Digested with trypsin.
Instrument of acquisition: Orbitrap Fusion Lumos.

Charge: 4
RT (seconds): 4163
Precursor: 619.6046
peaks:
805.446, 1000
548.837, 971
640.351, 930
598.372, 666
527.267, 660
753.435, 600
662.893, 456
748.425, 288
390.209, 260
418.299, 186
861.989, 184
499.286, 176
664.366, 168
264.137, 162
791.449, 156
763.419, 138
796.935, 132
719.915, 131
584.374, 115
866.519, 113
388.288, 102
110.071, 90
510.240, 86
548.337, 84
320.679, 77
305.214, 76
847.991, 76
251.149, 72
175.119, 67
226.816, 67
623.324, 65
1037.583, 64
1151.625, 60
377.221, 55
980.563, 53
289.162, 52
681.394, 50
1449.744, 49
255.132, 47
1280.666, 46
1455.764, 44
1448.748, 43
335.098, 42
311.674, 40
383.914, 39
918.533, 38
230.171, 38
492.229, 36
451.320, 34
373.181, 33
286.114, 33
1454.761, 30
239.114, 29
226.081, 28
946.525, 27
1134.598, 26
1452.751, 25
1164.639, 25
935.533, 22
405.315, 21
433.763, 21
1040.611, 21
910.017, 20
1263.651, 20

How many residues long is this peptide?
Its length is 16 residues.

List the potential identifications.
(tmtpro)-LMDK(tmtpro)VENGNIILHTNR
Confidence: almost certain, 99%

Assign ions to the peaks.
[(805.446, "b9++"), (548.837, "b4++"), (640.351, "y5"), (598.372, "b5++"), (527.267, "y4"), (753.435, "y6"), (662.893, "b6++"), (748.425, "b8++"), (390.209, "y3"), (418.299, "b1"), (861.989, "b10++"), (664.366, "b3"), (264.137, "y4++"), (796.935, "b9-NH3++"), (719.915, "b7++"), (866.519, "y7"), (110.071, "Imm-H"), (510.240, "y4-NH3"), (548.337, "int. DK(tmtpro)"), (320.679, "y5++"), (305.214, "cleaved tag"), (251.149, "int. LH"), (175.119, "y1"), (623.324, "y5-NH3"), (1037.583, "y9"), (1151.625, "y10"), (377.221, "y6++"), (980.563, "y8"), (289.162, "y2"), (255.132, "y4-H2O++"), (1280.666, "y11"), (311.674, "y5-H2O++"), (918.533, "b11++"), (373.181, "y3-NH3"), (286.114, "int. NGN"), (239.114, "int. HT"), (1134.598, "y10-NH3"), (433.763, "y7++"), (910.017, "b11-NH3++"), (1263.651, "y11-NH3")]

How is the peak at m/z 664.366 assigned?
m/z 664.366 is labelled b3, which refers to the first 3 residues (LMD), charge 1+.

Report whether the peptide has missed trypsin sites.
n = 1; after K4.

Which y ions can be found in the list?
y1, y2, y3, y4, y5, y6, y7, y8, y9, y10 and y11.

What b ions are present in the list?
b1, b3, b4, b5, b6, b7, b8, b9, b10 and b11.